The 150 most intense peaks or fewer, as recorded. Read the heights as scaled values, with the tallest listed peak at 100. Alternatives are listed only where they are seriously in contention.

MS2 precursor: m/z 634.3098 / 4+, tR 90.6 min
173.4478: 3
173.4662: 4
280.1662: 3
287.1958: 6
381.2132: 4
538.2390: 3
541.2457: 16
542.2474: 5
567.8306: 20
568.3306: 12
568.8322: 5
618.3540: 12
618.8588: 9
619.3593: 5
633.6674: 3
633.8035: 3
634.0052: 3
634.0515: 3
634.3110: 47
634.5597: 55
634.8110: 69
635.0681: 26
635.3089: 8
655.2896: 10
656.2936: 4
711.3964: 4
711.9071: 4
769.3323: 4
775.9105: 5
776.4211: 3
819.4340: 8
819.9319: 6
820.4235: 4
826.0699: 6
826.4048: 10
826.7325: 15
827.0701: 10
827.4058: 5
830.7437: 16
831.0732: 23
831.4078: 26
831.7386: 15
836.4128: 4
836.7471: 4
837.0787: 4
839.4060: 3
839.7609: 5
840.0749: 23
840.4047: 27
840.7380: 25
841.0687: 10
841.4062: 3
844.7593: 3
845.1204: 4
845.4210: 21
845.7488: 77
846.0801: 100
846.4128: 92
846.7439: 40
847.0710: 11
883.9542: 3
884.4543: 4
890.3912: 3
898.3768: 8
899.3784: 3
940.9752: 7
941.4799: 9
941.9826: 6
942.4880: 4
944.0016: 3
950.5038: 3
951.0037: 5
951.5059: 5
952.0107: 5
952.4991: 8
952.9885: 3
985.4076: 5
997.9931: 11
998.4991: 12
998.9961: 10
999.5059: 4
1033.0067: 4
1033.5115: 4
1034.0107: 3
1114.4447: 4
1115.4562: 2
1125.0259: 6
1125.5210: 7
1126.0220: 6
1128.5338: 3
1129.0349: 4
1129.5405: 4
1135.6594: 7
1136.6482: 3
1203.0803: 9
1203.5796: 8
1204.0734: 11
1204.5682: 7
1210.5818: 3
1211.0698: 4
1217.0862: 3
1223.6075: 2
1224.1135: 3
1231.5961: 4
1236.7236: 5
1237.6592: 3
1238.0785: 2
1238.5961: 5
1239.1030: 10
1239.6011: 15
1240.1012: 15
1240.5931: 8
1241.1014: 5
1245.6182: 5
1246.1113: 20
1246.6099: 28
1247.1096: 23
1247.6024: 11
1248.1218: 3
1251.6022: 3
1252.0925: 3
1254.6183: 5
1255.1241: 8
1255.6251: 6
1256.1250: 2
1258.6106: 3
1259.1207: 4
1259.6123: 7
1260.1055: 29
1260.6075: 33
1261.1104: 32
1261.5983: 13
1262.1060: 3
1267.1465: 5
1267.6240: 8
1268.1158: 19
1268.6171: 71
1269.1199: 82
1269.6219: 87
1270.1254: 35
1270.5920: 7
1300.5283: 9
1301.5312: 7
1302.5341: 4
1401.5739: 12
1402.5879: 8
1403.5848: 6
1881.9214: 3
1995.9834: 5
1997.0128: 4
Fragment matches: 280.1662: c2+ | 287.1958: z2+ | 381.2132: c3+ | 541.2457: c4+ | 542.2474: c4+ iso1 | 567.8306: z9++ | 568.3306: z9++ iso1 | 568.8322: z9++ iso2 | 618.3540: z10++ | 618.8588: z10++ iso1 | 619.3593: z10++ iso2 | 634.3110: precursor++++ | 634.5597: precursor++++ iso1 | 634.8110: precursor++++ iso2 | 655.2896: c5+ | 656.2936: c5+ iso1 | 711.3964: z11++ | 769.3323: c6+ | 775.9105: z12++ | 819.4340: z13++ | 819.9319: z13++ iso1 | 883.9542: z14++ | 884.4543: z14++ iso1 | 890.3912: c14++ | 898.3768: c7+ | 899.3784: c7+ iso1 | 940.9752: z15++ | 941.4799: z15++ iso1 | 941.9826: z15++ iso2 | 942.4880: z15++ iso3 | 985.4076: c8+ | 997.9931: z16++ | 998.4991: z16++ iso1 | 998.9961: z16++ iso2 | 999.5059: z16++ iso3 | 1114.4447: c9+ | 1115.4562: c9+ iso1 | 1125.0259: c18++ | 1125.5210: c18++ iso1 | 1126.0220: c18++ iso2 | 1128.5338: z18++ | 1129.0349: z18++ iso1 | 1129.5405: z18++ iso2 | 1135.6594: z9+H+ | 1203.0803: c19++ | 1203.5796: c19++ iso1 | 1204.0734: c19++ iso2 | 1204.5682: c19++ iso3 | 1300.5283: c10+ | 1301.5312: c10+ iso1 | 1302.5341: c10+ iso2 | 1401.5739: c11+ | 1402.5879: c11+ iso1 | 1403.5848: c11+ iso2 | 1995.9834: z16+H+
Proposed sequence: VYTC[Carbamidomethyl]NNESEWTQIHENIIRK (prob. 99%)
Elemental formula: C109H168N32O36S | Precursor error: +3.2 ppm | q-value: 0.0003 | Protein's organism: Mus musculus | Neutral mass: 2533.210 Da | Order taken from the database: V1-Y2, Q12-H14, E15-I18

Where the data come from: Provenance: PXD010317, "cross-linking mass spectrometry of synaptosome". Sample organism: Mus musculus. The sample: run type: fraction series; strain: C57BL/6; material: cerebellum; extract: synaptosome fraction; treatment: DSSO cross-linking; fraction: SCX fraction 19. The peptides result from digestion with trypsin. Spectra were recorded on LTQ Orbitrap Elite using ETD fragmentation.